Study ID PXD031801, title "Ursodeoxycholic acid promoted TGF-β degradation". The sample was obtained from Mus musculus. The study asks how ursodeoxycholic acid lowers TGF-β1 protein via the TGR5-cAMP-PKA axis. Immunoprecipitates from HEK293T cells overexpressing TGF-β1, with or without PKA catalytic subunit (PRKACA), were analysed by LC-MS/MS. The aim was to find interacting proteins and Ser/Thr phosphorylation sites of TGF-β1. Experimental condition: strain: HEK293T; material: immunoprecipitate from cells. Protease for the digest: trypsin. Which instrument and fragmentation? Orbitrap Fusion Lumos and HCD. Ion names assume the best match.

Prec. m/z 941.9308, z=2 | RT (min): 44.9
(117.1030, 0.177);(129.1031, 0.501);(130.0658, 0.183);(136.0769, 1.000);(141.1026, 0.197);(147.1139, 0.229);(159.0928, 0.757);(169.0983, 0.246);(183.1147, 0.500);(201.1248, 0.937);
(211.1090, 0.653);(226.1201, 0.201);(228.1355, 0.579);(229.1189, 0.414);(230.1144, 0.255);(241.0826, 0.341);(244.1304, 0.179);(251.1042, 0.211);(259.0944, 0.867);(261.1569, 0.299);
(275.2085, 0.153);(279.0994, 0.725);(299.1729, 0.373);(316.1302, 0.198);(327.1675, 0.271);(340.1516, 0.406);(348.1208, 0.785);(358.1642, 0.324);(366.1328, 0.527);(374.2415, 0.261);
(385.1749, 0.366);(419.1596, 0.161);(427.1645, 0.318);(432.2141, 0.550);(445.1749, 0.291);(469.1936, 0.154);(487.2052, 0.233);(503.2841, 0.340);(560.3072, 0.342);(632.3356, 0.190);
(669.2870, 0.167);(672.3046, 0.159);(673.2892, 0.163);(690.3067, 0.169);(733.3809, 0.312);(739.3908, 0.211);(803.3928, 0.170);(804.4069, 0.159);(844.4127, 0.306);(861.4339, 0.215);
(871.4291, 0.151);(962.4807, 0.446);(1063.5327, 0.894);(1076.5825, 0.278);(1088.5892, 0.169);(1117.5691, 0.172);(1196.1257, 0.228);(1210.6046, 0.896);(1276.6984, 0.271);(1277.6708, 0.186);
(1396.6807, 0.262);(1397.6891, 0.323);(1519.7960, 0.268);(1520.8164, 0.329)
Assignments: y1 = 147.1139; y2 = 261.1569; y3 = 374.2415; y4 = 503.2841; y5 = 632.3356; y6 = 733.3809; y7 = 861.4339; y8 = 962.4807; y9 = 1063.5327; y10 = 1210.6046; y11 = 1396.6807; b2 = 229.1189; b3 = 358.1642; b4 = 487.2052; b5 = 673.2892; y1-H2O = 129.1031; y2-NH3 = 244.1304; y7-NH3 = 844.4127; b2-H2O = 211.1090; b3-H2O = 340.1516; b4-H2O = 469.1936; a2 = 201.1248; internal-EEW-H2O = 427.1645; internal-TTQT = 432.2141; internal-EEW = 445.1749; immonium W = 159.0928; y11 isotope = 1397.6891
Putative peptide: EVEEWFTTQTEELNK - 90%
Chemical formula: C83H123N19O31
Monoisotopic mass: 1881.8632 Da
Precursor error: -8.6 ppm
Explained intensity: 48%